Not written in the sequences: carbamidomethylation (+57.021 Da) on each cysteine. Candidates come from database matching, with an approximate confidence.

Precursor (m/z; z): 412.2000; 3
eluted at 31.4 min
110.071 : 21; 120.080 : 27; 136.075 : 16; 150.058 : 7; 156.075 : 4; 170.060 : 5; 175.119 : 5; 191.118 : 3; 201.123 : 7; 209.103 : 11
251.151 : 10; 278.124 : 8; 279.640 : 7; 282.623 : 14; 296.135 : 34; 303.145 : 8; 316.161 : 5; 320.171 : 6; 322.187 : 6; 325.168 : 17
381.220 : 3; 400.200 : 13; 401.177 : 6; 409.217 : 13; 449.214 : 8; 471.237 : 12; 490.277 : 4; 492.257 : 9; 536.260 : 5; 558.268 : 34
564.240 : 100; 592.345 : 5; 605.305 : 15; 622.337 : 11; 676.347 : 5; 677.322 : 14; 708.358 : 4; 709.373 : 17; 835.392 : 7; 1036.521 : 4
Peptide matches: {"YREDLSAHLM": 0.99}
Mods: none
Theoretical neutral mass: 1233.5812 Da
Share of listed intensity explained: 72%
Bond coverage: 8 of 9
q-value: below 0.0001
Protein: Proteasome subunit beta type-9 (PSMB9, P28065)
Termini: one end was not made by the enzyme
Residues whose order the peaks leave open: H8-L9
Labelled peaks:
110.071 : 21 [Imm-H]; 120.080 : 27 [unassigned]; 136.075 : 16 [Imm-Y]; 150.058 : 7 [y_1]; 156.075 : 4 [unassigned]; 170.060 : 5 [unassigned]; 175.119 : 5 [unassigned]; 191.118 : 3 [unassigned]; 201.123 : 7 [int LS]; 209.103 : 11 [int AH]
251.151 : 10 [int HL]; 278.124 : 8 [int SAH-H2O]; 279.640 : 7 [y_5++]; 282.623 : 14 [b_4++]; 296.135 : 34 [int SAH]; 303.145 : 8 [b_2-NH3]; 316.161 : 5 [unassigned]; 320.171 : 6 [b_2]; 322.187 : 6 [int AHL]; 325.168 : 17 [unassigned]
381.220 : 3 [unassigned]; 400.200 : 13 [y_3]; 401.177 : 6 [int RED]; 409.217 : 13 [int LSAH]; 449.214 : 8 [b_3]; 471.237 : 12 [y_4]; 490.277 : 4 [unassigned]; 492.257 : 9 [unassigned]; 536.260 : 5 [y_9++]; 558.268 : 34 [y_5]
564.240 : 100 [b_4]; 592.345 : 5 [unassigned]; 605.305 : 15 [unassigned]; 622.337 : 11 [unassigned]; 676.347 : 5 [unassigned]; 677.322 : 14 [b_5]; 708.358 : 4 [unassigned]; 709.373 : 17 [unassigned]; 835.392 : 7 [b_7]; 1036.521 : 4 [unassigned]

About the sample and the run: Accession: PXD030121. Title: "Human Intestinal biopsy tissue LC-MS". The sample was sourced from Homo sapiens. Proteomic analysis of colon biopsy tissue from ulcerative colitis patients, comparing responders and non-responders to infliximab, and severe versus mild disease without infliximab history. The aim is to identify candidate drug targets and predictors of non-response to infliximab. Experimental condition: material: colon biopsy tissue; clinical group: severe ulcerative colitis; treatment: none (no infliximab history). Peptides were produced with trypsin as the protease. The instrument was Orbitrap Exploris 480, and the fragmentation method was HCD.